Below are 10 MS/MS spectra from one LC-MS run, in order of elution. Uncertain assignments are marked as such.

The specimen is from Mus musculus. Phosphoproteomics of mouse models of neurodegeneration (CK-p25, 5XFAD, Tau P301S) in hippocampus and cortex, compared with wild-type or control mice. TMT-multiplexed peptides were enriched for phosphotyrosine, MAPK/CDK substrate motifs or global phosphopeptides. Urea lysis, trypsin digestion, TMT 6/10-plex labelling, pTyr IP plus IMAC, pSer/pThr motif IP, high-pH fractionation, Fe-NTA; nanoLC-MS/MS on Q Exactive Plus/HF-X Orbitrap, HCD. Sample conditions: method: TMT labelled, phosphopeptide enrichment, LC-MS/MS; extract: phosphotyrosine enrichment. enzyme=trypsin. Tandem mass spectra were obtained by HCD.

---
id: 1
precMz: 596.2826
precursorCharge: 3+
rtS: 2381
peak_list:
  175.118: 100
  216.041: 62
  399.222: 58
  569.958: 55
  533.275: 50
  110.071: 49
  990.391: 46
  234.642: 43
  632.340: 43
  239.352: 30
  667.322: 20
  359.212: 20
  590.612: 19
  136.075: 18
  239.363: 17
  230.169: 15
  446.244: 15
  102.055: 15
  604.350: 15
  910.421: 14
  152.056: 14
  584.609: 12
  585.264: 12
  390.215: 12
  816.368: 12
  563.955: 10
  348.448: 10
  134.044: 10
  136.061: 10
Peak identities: {"175.118": "y1+", "234.642": "y3++", "399.222": "y6++", "359.212": "b1+", "446.244": "b2+", "533.275": "b3+", "632.340": "b4+", "990.391": "b6+", "667.322": "y5-NH3+", "390.215": "y6-H2O++", "604.350": "a4+", "102.055": "E immonium", "110.071": "H immonium", "136.075": "Y immonium", "216.041": "Y(ph) immonium", "230.169": "cleaved tag"}
ID: [TMT6plex]-ESSVY[Phospho]DISEHRR
Conf.: good, 90%
Other contenders: [TMT6plex]-ESSVYDIS[Phospho]EHRR [speculative, 5%]
PTMs: a TMT 6/10/11-plex tag on the N-terminus and phosphorylation on Y5
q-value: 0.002

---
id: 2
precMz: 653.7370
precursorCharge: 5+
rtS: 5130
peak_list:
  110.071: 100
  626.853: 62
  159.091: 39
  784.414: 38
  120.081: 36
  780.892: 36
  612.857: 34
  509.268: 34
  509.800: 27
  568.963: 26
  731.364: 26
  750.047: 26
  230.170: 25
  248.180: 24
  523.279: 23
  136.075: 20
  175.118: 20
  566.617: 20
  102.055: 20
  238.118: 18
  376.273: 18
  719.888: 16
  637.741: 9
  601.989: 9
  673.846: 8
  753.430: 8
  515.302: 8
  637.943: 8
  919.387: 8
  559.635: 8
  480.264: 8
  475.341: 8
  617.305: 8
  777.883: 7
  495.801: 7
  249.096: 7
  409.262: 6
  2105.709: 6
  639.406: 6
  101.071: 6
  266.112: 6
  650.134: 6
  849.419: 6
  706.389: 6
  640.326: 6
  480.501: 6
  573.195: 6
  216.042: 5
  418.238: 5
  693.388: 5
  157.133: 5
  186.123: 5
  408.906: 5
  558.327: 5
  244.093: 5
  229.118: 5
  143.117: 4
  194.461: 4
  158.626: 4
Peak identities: {"175.118": "y1+", "509.268": "y5++", "617.305": "y7++", "673.846": "y8++", "731.364": "y9++", "780.892": "y10++", "849.419": "y11++", "566.617": "y11+++", "409.262": "b3++", "509.800": "b5++", "558.327": "b6++", "626.853": "b7++", "418.238": "b7+++", "719.888": "b8++", "480.264": "b8+++", "784.414": "b9++", "523.279": "b9+++", "568.963": "b10+++", "601.989": "b11+++", "640.326": "b12+++", "750.047": "b15+++", "650.134": "parent-H2O^5", "229.118": "int DL", "244.093": "int EN", "573.195": "int TDIY[Phospho]", "102.055": "E immonium", "110.071": "H immonium", "136.075": "Y immonium", "159.091": "W immonium", "216.042": "Y(ph) immonium", "230.170": "cleaved tag"}
ID: [TMT6plex]-TK[TMT6plex]ENSPHWEHVDLTDIY[Phospho]K[TMT6plex]ER
Conf.: firm, 99%
PTMs: a TMT 6/10/11-plex tag on the N-terminus, a TMT 6/10/11-plex tag on K2, phosphorylation on Y17 and a TMT 6/10/11-plex tag on K18
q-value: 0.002

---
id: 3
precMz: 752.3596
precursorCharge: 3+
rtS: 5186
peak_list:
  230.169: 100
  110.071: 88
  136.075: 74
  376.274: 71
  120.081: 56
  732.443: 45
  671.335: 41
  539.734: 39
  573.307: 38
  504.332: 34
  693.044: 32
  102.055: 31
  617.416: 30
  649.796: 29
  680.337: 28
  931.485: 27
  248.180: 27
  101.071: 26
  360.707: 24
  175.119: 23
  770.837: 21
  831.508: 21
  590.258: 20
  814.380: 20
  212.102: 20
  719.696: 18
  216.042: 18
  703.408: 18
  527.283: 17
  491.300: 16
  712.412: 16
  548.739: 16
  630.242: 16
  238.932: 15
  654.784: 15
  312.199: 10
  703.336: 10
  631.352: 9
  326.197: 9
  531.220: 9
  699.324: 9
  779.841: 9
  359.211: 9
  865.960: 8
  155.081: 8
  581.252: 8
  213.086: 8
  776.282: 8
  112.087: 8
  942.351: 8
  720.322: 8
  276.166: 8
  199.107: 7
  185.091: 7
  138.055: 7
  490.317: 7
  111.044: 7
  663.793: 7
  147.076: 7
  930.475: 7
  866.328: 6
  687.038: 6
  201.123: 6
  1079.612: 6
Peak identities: {"376.274": "y1+", "504.332": "y2+", "617.416": "y3+", "732.443": "y4+", "831.508": "y5+", "581.252": "y11+++", "326.197": "b3++", "360.707": "b4-H3PO4++", "539.734": "b6-H3PO4++", "590.258": "b7-H3PO4++", "630.242": "b7-H2O++", "663.793": "b8-H3PO4++", "770.837": "b10-H3PO4++", "719.696": "parent-H3PO4+++", "101.071": "Q immonium", "110.071": "H immonium", "112.087": "R-NH3 immonium", "120.081": "F immonium", "136.075": "Y immonium", "216.042": "Y(ph) immonium", "230.169": "cleaved tag"}
ID: [TMT6plex]-RQHS[Phospho]Y[Phospho]DTFVDLQK[TMT6plex]
Conf.: good, 95%
PTMs: a TMT 6/10/11-plex tag on the N-terminus, phosphorylation on S4, phosphorylation on Y5 and a TMT 6/10/11-plex tag on K13
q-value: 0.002

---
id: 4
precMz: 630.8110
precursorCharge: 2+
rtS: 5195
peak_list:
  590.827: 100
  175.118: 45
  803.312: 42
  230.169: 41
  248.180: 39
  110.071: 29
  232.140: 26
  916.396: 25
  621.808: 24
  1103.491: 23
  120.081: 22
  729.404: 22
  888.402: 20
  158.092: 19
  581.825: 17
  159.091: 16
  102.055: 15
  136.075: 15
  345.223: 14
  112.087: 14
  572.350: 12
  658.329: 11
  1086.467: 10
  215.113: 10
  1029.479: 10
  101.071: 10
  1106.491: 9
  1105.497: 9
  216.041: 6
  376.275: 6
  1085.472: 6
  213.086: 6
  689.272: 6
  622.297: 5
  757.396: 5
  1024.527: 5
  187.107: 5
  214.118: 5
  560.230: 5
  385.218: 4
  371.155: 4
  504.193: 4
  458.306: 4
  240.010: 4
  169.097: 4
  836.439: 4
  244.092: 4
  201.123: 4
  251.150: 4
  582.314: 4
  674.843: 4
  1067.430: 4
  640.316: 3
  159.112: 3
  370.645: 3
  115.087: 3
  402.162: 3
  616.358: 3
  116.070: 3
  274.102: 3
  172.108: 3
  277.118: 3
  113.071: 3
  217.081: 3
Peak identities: {"175.118": "y1+", "232.140": "y2+", "345.223": "y3+", "458.306": "y4+", "572.350": "y5+", "560.230": "b2+", "689.272": "b3+", "803.312": "b4+", "916.396": "b5+", "1029.479": "b6+", "158.092": "y1-NH3+", "215.113": "y2-NH3+", "888.402": "a5+", "581.825": "parent-H3PO4++", "621.808": "parent-H2O++", "622.297": "parent-NH3++", "102.055": "E immonium", "112.087": "R-NH3 immonium", "136.075": "Y immonium", "216.041": "Y(ph) immonium", "230.169": "cleaved tag"}
ID: [TMT6plex]-SY[Phospho]ENLLGR
Conf.: firm, 99%
PTMs: a TMT 6/10/11-plex tag on the N-terminus and phosphorylation on Y2
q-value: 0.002

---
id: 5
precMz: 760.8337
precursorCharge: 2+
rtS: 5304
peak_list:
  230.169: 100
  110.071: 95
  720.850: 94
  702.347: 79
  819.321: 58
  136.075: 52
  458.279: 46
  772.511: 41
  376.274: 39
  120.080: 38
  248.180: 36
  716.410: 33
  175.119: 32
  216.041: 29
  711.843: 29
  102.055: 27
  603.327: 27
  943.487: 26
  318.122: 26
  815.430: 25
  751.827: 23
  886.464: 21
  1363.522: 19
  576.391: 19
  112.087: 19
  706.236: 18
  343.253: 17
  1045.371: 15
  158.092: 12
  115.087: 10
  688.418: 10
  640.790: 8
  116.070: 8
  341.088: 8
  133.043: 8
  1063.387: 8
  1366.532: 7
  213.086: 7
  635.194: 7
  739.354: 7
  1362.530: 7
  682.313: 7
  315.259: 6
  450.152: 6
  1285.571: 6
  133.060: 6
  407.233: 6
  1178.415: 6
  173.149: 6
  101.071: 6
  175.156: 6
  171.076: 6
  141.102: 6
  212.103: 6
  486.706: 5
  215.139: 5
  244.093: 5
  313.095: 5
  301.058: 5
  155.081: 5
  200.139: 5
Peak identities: {"175.119": "y1+", "635.194": "y4+", "706.236": "y5+", "819.321": "y6+", "1063.387": "y8+", "1178.415": "y9+", "343.253": "b1+", "458.279": "b2+", "702.347": "b4+", "815.430": "b5+", "886.464": "b6+", "943.487": "b7+", "158.092": "y1-NH3+", "318.122": "y2-NH3+", "1045.371": "y8-H2O+", "315.259": "a1+", "711.843": "parent-H3PO4++", "751.827": "parent-H2O++", "102.055": "E immonium", "112.087": "R-NH3 immonium", "133.043": "C(cam) immonium", "136.075": "Y immonium", "216.041": "Y(ph) immonium", "230.169": "cleaved tag"}
ID: [TMT6plex]-LDEDLAGY[Phospho]C[Carbamidomethyl]R
Conf.: firm, 99%
PTMs: a TMT 6/10/11-plex tag on the N-terminus, phosphorylation on Y8 and carbamidomethylation on C9
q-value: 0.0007

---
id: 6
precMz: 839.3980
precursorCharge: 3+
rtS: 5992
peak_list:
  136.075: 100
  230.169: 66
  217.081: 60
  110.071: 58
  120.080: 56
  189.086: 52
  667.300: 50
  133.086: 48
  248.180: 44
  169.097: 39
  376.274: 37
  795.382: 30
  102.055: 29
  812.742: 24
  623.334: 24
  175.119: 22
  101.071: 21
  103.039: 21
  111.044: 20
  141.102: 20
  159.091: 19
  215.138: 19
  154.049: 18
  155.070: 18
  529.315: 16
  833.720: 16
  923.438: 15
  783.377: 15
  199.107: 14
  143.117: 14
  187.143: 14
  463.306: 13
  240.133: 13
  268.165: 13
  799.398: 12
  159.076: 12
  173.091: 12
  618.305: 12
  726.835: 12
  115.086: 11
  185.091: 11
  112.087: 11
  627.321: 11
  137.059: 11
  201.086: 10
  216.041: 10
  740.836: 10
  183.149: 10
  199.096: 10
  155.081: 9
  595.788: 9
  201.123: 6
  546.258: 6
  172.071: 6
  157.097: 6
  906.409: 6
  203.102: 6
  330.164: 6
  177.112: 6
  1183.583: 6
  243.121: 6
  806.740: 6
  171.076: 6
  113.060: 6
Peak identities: {"376.274": "y1+", "463.306": "y2+", "623.334": "y3+", "795.382": "y5+", "923.438": "y6+", "1183.583": "y8+", "667.300": "b8++", "740.836": "b9++", "906.409": "y6-NH3+", "806.740": "parent-H3PO4+++", "833.720": "parent-NH3+++", "330.164": "int TEV", "101.071": "Q immonium", "102.055": "E immonium", "112.087": "R-NH3 immonium", "120.080": "F immonium", "136.075": "Y immonium", "216.041": "Y(ph) immonium", "230.169": "cleaved tag"}
ID: [TMT6plex]-YY[Phospho]RPTEVDFLQGDC[Carbamidomethyl]SK[TMT6plex]
Conf.: fair, 75%
Other contenders: [TMT6plex]-Y[Phospho]YRPTEVDFLQGDC[Carbamidomethyl]SK[TMT6plex] [speculative, 15%]

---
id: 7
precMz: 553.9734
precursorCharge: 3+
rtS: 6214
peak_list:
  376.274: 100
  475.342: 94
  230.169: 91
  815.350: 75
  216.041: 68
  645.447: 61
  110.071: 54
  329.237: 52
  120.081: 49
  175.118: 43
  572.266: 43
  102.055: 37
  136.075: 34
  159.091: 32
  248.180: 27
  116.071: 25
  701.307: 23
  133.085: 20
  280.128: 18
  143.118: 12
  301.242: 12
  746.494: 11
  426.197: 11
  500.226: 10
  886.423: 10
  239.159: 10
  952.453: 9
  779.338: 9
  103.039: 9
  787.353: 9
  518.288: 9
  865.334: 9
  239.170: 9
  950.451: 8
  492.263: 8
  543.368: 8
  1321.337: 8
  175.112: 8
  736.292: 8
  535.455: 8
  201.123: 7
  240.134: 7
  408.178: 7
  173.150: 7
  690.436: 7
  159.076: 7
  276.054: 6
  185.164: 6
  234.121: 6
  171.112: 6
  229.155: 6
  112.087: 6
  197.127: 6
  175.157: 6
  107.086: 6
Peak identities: {"376.274": "y1+", "475.342": "y2+", "645.447": "y4+", "746.494": "y5+", "329.237": "b1+", "572.266": "b2+", "701.307": "b3+", "815.350": "b4+", "301.242": "a1+", "787.353": "a4+", "143.118": "int GL-CO", "159.076": "int TG", "171.112": "int GL", "201.123": "int VT", "102.055": "E immonium", "136.075": "Y immonium", "216.041": "Y(ph) immonium", "230.169": "cleaved tag"}
ID: [TMT6plex]-VY[Phospho]ENVTGLVK[TMT6plex]
Conf.: firm, 99%
PTMs: a TMT 6/10/11-plex tag on the N-terminus, phosphorylation on Y2 and a TMT 6/10/11-plex tag on K10
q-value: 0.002

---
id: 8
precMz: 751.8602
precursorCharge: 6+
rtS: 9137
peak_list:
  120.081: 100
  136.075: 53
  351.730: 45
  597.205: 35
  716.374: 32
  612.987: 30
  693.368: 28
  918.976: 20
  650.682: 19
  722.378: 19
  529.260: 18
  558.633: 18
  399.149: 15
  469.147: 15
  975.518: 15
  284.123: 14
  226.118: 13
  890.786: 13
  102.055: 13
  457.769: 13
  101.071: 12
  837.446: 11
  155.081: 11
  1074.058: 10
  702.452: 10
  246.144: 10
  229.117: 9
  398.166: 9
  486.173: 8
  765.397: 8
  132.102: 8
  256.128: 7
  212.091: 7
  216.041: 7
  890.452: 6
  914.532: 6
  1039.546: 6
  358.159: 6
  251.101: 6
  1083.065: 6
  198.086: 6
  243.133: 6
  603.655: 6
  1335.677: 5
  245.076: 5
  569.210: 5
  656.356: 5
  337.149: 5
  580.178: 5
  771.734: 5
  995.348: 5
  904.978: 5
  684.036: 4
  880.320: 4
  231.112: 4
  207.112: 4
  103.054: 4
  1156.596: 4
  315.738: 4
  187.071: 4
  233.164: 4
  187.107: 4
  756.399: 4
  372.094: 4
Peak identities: {"132.102": "y1+", "246.144": "y2+", "529.260": "y5+", "702.452": "b2+", "351.730": "b2++", "914.532": "b4+", "457.769": "b4++", "837.446": "b10++", "558.633": "b10+++", "918.976": "b11++", "612.987": "b11+++", "975.518": "b12++", "650.682": "b12+++", "1039.546": "b13++", "693.368": "b13+++", "1083.065": "b14++", "722.378": "b14+++", "1156.596": "b15++", "890.452": "b18+++", "229.117": "y2-NH3+", "358.159": "y3-NH3+", "1074.058": "b14-H2O++", "155.081": "int PG", "187.071": "int GE", "226.118": "int PQ", "243.133": "int LE", "245.076": "int DE", "284.123": "int PGE", "372.094": "int QY[Phospho]", "398.166": "int PGEN", "469.147": "int PQY[Phospho]", "597.205": "int PQY[Phospho]Q", "101.071": "Q immonium", "102.055": "E immonium", "120.081": "F immonium", "136.075": "Y immonium", "216.041": "Y(ph) immonium", "890.786": "b18+++ iso1"}
ID: [TMT6plex]-K[TMT6plex]DPDERPTFEYIQSFLEDYFTATEPQY[Phospho]QPGENL
Conf.: tentative, 45%
Other contenders: [TMT6plex]-K[TMT6plex]DPDERPTFEYIQSFLEDY[Phospho]FTATEPQYQPGENL [tentative, 40%]

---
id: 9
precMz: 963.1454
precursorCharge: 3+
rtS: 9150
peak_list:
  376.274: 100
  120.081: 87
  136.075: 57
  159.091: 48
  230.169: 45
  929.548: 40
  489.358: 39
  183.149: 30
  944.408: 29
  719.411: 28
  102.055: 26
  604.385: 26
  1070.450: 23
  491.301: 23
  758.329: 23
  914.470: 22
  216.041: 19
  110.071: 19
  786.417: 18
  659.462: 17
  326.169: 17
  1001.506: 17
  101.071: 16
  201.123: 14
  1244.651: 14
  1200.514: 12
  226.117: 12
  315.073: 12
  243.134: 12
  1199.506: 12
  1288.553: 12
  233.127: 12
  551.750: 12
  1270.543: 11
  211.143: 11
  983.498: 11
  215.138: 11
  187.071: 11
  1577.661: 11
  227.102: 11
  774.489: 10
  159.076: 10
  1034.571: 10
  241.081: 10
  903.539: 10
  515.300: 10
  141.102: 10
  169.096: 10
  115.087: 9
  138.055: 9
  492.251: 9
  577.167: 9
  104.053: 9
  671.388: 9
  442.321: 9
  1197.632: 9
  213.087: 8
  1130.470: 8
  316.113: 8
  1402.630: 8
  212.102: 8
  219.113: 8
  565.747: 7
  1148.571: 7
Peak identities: {"376.274": "y1+", "491.301": "y2+", "604.385": "y3+", "719.411": "y4+", "929.548": "y6+", "1244.651": "y9+", "515.300": "b3+", "758.329": "b4+", "944.408": "b5+", "1288.553": "b8+", "1199.506": "b7-H2O+", "1270.543": "b8-H2O+", "316.113": "int EGE", "326.169": "int PID", "102.055": "E immonium", "136.075": "Y immonium", "159.091": "W immonium", "216.041": "Y(ph) immonium", "230.169": "cleaved tag", "1200.514": "b7-H2O+ iso1"}
ID: [TMT6plex]-VGEY[Phospho]WWSAILEGEEPIDIDK[TMT6plex]
Conf.: firm, 99%
PTMs: a TMT 6/10/11-plex tag on the N-terminus, phosphorylation on Y4 and a TMT 6/10/11-plex tag on K20
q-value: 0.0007

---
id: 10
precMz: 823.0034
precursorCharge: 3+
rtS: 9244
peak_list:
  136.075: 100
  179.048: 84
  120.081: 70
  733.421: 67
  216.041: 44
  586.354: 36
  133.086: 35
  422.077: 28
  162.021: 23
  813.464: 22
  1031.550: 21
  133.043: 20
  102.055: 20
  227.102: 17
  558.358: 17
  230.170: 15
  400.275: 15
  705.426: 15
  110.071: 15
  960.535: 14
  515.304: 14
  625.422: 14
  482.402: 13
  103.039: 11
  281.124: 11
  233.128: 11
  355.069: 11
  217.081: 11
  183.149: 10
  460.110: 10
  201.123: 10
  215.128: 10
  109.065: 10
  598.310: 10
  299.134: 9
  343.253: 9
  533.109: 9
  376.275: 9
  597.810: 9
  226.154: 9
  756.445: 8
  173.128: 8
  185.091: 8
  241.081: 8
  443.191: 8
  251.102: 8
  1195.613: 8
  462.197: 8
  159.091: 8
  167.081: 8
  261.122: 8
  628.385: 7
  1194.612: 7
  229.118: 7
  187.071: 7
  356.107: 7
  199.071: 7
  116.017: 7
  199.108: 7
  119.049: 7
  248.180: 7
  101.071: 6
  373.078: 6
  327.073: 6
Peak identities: {"179.048": "y1+", "422.077": "y2+", "343.253": "b1+", "400.275": "b2+", "586.354": "b3+", "733.421": "b4+", "1031.550": "b7+", "1194.612": "b8+", "533.109": "y3-H2O+", "558.358": "a3+", "705.426": "a4+", "167.081": "int PS-H2O", "185.091": "int PS", "199.071": "int SE-H2O", "201.123": "int VE-CO", "217.081": "int SE", "229.118": "int VE", "251.102": "int YS", "281.124": "int PSN-H2O", "299.134": "int PSN", "355.069": "int EY[Phospho]-H2O", "373.078": "int EY[Phospho]", "460.110": "int SEY[Phospho]", "462.197": "int PSNY", "102.055": "E immonium", "120.081": "F immonium", "133.043": "C(cam) immonium", "136.075": "Y immonium", "159.091": "W immonium", "216.041": "Y(ph) immonium", "230.170": "cleaved tag", "1195.613": "b8+ iso1"}
ID: [TMT6plex]-IGWFPSNYVEEDYSEY[Phospho]C[Carbamidomethyl]
Conf.: firm, 99%
PTMs: a TMT 6/10/11-plex tag on the N-terminus, phosphorylation on Y16 and carbamidomethylation on C17
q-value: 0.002